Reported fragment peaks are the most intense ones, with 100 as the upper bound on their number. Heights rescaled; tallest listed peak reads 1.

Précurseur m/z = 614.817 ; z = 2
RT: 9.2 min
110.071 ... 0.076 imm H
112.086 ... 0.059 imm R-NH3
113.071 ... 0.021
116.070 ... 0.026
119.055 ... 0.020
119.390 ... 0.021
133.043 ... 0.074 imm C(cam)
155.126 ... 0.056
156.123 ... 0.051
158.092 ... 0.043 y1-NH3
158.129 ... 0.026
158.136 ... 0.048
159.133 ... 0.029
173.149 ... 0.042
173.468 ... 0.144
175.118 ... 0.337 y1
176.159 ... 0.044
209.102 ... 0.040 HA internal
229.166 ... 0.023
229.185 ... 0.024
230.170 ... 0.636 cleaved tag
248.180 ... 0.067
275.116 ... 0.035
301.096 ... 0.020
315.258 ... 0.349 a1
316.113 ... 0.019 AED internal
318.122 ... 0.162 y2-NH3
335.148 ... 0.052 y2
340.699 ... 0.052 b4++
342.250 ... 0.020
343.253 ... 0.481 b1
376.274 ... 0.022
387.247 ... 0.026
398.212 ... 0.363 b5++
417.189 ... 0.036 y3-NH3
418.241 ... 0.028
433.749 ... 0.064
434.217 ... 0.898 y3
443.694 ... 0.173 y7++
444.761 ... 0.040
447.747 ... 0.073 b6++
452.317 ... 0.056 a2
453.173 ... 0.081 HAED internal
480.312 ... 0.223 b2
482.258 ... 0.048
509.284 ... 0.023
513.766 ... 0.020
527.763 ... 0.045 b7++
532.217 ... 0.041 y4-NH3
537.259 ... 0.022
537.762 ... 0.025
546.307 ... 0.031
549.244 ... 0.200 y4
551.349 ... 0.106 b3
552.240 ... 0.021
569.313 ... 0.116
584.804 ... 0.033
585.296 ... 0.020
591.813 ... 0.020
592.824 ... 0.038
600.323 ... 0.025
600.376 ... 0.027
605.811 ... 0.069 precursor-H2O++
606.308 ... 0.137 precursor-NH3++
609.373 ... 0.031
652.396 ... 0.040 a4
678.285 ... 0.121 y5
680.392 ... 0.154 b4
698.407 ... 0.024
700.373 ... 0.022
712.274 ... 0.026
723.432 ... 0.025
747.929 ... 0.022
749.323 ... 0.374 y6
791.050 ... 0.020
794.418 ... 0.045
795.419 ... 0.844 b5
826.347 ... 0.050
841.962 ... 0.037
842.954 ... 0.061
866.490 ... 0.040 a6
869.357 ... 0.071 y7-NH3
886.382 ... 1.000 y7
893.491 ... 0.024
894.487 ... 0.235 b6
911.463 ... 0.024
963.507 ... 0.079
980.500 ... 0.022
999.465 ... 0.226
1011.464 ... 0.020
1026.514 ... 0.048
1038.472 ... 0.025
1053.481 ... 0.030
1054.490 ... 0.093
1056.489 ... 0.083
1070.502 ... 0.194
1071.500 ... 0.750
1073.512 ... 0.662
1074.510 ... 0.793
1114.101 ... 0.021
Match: [TMT6plex]-IHAEDVC[Carbamidomethyl]R, probability 99%
Modifications: a TMT 6/10/11-plex tag on the N-terminus and carbamidomethylation on C7 | Calculated monoisotopic mass: 1227.6233 Da | Intensity explained: 62% | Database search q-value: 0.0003 | Source protein: CTLH domain-containing protein (CTHT_0039350, G0S492) | Protein positions: 209-216 | Species: Chaetomium thermophilum | Order not fixed by the main ion series: none

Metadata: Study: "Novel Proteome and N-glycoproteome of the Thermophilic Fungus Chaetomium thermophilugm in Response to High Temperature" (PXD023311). Biological source: Thermochaetoides thermophila. Recorded for this sample: strain: CGMCC 3.17990; material: mycelium; medium: CCM medium; time: 3 days growth; temperature: 30, 50 and 55 °C mixed in one TMT set; fraction: 7. Proteins were subjected to digestion with trypsin. Instrument: Q Exactive Plus; fragmentation: HCD.